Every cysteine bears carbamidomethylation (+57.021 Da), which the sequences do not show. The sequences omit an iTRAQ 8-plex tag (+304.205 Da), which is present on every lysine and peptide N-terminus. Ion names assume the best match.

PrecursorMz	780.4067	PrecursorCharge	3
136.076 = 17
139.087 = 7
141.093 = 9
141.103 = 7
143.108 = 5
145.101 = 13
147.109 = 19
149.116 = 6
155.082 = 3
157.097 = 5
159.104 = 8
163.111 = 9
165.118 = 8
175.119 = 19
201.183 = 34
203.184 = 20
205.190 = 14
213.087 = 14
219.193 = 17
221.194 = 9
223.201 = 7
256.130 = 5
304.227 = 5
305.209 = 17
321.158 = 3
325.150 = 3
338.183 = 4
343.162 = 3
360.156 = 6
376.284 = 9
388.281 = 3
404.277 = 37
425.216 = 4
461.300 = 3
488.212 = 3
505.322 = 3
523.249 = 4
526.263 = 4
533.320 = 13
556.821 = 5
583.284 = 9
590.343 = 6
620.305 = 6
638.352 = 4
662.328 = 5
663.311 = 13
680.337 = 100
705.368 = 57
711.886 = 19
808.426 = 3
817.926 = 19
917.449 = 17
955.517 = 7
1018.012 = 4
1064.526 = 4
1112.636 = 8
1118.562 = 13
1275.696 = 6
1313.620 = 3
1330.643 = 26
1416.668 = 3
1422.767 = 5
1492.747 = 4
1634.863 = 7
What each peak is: 175.12 is y1; 338.18 is y2; 425.22 is y3; 526.26 is y4; 583.28 is y5; 680.34 is y6; 1112.64 is y7; 556.82 is y7++; 1275.70 is y8; 638.35 is y8++; 1422.77 is y9; 711.89 is y9++; 1634.86 is y11; 817.93 is y11++; 404.28 is b1; 533.32 is b2; 590.34 is b3; 705.37 is b4; 917.45 is b6; 1064.53 is b7; 321.16 is y2-NH3; 662.33 is y6-H2O; 663.31 is y6-NH3; 376.28 is a1; 505.32 is a2; 155.08 is int PG; 213.09 is int DP; 256.13 is int PGT; 343.16 is int PGTS; 360.16 is int PDF; 955.52 is int PDFYK; 136.08 is imm. Y
Best match: VEGDPDFYKPGTSYR
Certainty: 99%
Competing matches: none
Mods: only the fixed ones
Calculated mass: 2338.2055 Da
Precursor error: -3.1 ppm
Bond coverage: 13 of 14
Neutral mass: 2338.198 Da
Order taken from the database: P5-D6

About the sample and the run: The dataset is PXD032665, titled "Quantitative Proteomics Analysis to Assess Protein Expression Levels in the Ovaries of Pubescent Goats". The sample analysed here came from Capra hircus. The sample: strain: Anhui white goat; material: ovary; itraq mix: prepubertal and pubertal ovaries. Proteolysis was carried out with trypsin. The data come from Q Exactive HF.